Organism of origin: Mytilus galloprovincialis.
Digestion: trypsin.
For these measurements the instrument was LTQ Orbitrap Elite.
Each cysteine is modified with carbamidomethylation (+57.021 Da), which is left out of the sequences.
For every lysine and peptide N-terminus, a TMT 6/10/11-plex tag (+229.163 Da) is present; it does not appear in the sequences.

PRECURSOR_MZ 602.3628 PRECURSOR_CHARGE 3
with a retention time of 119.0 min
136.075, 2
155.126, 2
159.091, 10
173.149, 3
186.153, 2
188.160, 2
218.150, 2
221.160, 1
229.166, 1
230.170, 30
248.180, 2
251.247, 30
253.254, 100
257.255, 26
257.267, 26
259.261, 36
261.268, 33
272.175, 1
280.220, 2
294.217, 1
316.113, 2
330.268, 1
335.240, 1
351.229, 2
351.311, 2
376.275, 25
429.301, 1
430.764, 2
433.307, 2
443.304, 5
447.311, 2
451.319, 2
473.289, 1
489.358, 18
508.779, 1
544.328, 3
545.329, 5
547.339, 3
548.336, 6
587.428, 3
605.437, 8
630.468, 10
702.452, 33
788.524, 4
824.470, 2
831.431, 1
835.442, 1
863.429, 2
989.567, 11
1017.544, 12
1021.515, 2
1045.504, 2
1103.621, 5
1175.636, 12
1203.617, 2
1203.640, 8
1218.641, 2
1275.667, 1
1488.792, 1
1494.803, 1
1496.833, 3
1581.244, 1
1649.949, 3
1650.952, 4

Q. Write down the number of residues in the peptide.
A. Length: 9 residues.

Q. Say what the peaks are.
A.
y1 376.275
y2 489.358
y4 788.524
y7 1103.621
y8 1218.641
b1 587.428
b1(2+) 294.217
b2 702.452
b5 1017.544
b6 1203.640
a5 989.567
a6 1175.636
int(GEE) 316.113
W immonium 159.091
tag ion 230.170

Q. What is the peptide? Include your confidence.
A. KN(+0.98)GEEWLIK
How sure: confident

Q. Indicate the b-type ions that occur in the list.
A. b1, b2, b5 and b6.

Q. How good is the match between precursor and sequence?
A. Expected m/z 602.3641; deviation -2.1 ppm.